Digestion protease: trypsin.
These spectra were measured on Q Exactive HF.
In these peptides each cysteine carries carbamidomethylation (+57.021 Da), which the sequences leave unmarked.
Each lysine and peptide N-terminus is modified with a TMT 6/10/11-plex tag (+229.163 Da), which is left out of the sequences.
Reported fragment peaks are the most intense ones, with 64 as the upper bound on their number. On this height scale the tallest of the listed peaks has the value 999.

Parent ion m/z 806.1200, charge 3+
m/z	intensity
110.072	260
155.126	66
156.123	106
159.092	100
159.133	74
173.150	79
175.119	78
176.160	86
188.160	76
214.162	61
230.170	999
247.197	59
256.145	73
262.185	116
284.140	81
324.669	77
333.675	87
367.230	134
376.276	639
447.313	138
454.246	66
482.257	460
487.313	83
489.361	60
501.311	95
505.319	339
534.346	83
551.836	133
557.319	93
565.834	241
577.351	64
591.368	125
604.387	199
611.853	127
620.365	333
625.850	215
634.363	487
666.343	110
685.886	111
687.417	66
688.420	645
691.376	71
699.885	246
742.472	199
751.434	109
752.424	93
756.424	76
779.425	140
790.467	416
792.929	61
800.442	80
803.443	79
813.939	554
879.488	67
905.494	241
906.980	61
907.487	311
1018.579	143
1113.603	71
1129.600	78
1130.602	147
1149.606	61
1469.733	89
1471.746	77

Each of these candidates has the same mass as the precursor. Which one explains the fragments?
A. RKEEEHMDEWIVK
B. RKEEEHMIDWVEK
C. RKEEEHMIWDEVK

B fits best. Per candidate, the matched b and y ions number 7 for A, 13 for B and 11 for C.

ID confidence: 0.99
Assignments:
376.276  y1
505.319  y2
604.387  y3
790.467  y4
905.494  y5
1018.579  y6
501.311  b4^2+
565.834  b5^2+
634.363  b6^2+
699.885  b7^2+
756.424  b8^2+
813.939  b9^2+
906.980  b10^2+
487.313  y2-H2O
557.319  b5-NH3^2+
625.850  b6-NH3^2+
691.376  b7-NH3^2+
800.442  prec-NH3^3+
110.072  immonium H
159.092  immonium W
230.170  tag ion